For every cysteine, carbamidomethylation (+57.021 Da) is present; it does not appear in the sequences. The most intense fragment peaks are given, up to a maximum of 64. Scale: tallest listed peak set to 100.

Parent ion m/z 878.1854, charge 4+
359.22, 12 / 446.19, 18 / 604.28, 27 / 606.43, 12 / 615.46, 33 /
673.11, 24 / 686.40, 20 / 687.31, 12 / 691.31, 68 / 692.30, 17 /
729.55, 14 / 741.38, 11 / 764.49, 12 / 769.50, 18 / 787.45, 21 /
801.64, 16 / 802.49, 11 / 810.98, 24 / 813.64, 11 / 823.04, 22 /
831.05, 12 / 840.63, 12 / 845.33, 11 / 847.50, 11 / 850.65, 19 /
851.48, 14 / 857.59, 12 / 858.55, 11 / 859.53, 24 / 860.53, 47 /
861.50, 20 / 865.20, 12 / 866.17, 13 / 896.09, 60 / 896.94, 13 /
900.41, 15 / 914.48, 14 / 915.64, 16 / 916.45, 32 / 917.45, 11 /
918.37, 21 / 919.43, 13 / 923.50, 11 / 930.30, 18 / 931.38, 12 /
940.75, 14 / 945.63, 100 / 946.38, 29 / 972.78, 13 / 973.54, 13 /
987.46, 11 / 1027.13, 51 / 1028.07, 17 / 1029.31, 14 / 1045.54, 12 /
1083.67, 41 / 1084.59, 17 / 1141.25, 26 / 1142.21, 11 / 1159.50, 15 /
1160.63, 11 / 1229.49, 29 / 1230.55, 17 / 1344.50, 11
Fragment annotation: b(18)++ at 945.63 | y(7)+ at 691.31 | y(17)++ or b(17)++ at 896.09 | b(19)++ at 1027.13 | y(16)++ or b(16)++ at 860.53 | b(20)++ at 1083.67 | y(12)++ at 615.46 | y(12)+ at 1229.49 | y(6)+ at 604.28 | b(21)++ at 1141.25 | y(15)++ at 810.98 | y(9)+ at 918.37 | y(4)+ at 446.19 | y(12)+ isotope at 1230.55 | y(7)+ isotope at 692.30 | b(10)+ at 1159.50 | y(9)-H2O+ at 900.41 | y(14)++ at 729.55 | y(9)+ isotope at 919.43 | y(3)+ at 359.22 | b(10)+ isotope at 1160.63 | b(7)+ at 741.38 | y(13)+ or b(25)-H2O++ at 1344.50
Proposed peptide: NPALITMFDRPTFSAGAVYIDPDVNISGTSPSR
How sure: probable
Other possibilities: none
Modifications: none; Precursor mass error: -4.9 ppm; Explained intensity: 52%; Neutral mass: 3508.712 Da

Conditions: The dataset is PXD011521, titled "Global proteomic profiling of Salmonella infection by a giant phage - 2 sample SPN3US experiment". Enzyme used for proteolysis: trypsin. What were the spectra measured on? LTQ Orbitrap Velos. Fragment m/z values are accurate only to about 0.5.